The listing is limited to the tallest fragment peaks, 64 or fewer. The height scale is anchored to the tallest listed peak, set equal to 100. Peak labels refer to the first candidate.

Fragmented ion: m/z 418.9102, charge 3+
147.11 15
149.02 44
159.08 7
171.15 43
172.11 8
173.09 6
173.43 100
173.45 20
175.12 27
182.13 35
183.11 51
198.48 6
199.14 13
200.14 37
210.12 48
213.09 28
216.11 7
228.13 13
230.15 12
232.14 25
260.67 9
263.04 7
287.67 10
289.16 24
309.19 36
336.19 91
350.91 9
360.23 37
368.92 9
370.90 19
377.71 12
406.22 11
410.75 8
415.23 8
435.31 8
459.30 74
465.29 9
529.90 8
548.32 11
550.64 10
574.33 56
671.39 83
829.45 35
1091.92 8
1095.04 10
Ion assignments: 159.08 -> internal GT | 171.15 -> internal VV-CO | 172.11 -> y3-NH3(2+) | 175.12 -> y1 | 199.14 -> internal VV | 200.14 -> a2 | 210.12 -> b2-H2O | 213.09 -> internal PD | 228.13 -> b2 | 230.15 -> y4(2+) | 232.14 -> y2 | 287.67 -> y5(2+) | 309.19 -> b3-H2O | 336.19 -> y6(2+) | 360.23 -> y3 | 377.71 -> y7-H2O(2+) | 406.22 -> y8-H2O(2+) | 415.23 -> y8(2+) | 459.30 -> y4 | 465.29 -> b5-H2O | 574.33 -> y5 | 671.39 -> y6 | 829.45 -> y8
Top hit: QVVVGTPDVKGR (prob. 99%)
Theoretical neutral mass: 1253.7092 Da
Explained intensity: 63%
Protein: ATP-dependent zinc metalloprotease FtsH (ftsH2, Q181G0)
Position in protein: 335-346
Precursor neutral mass: 1253.709 Da

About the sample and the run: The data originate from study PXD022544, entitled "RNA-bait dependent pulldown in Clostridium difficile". Biological source: Clostridioides difficile 630. Experimental condition: strain: 630; material: cell lysate; extract: RNA-bait pull-down eluate (streptavidin beads). Protease: trypsin. Mass spectrometer: Orbitrap Fusion. Fragmentation method: HCD.